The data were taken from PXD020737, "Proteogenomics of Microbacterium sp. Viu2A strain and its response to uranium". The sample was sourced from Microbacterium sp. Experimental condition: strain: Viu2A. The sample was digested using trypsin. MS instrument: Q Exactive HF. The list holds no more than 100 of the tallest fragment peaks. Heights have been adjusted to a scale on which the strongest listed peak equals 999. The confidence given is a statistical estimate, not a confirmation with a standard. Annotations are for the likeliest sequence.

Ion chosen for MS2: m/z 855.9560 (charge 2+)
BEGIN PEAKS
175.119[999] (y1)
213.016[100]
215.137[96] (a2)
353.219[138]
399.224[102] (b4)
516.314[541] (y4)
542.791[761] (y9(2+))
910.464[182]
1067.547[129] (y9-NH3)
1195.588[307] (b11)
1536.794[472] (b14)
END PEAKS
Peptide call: EIGVLDPERADLIDR - 0.90
Modified residues: none; Molecular formula: C73H123N21O26; Calculated mass: 1709.8948 Da; Precursor mass error: +1.5 ppm; Matched intensity: 89%; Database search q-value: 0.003; Observed mass: 1709.897 Da; Residues the ladder does not order: E1-V4, L5-D6, P7-D11, L12-D14